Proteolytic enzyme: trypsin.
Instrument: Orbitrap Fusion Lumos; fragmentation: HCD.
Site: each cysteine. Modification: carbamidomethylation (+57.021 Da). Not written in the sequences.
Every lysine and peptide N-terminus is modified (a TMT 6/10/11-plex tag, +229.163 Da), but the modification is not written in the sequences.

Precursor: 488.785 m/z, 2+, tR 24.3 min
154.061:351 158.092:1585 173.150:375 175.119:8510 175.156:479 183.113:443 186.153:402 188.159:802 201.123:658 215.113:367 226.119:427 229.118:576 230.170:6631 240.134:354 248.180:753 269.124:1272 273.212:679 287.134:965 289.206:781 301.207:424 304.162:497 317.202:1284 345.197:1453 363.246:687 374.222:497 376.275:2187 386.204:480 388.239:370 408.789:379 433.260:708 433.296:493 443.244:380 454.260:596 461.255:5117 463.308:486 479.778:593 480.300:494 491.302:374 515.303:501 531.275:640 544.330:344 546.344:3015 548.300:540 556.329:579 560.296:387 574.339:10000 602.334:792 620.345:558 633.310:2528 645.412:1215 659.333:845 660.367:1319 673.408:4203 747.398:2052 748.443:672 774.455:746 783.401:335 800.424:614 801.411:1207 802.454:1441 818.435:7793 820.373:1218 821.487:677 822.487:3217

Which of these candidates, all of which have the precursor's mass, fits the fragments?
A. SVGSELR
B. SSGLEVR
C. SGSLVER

The answer is C, SGSLVER. b and y ions matched in the spectrum: 4 for A, 6 for B and 9 for C.

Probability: 0.99
Ions assigned: 574.339 = b4, 175.119 = y1, 230.170 = intact tag, 461.255 = b3, 673.408 = b5, 546.344 = a4, 158.092 = y1-NH3, 802.454 = b6, 660.367 = y6, 317.202 = b1, 645.412 = a5, 287.134 = y2-NH3, 289.206 = a1, 774.455 = a6, 433.260 = a3, 201.123 = int SL, 479.778 = precursor-H2O++, 556.329 = b4-H2O, 229.118 = int VE, 304.162 = y2, 374.222 = b2, 386.204 = y3-NH3, 183.113 = int SL-H2O, 443.244 = b3-H2O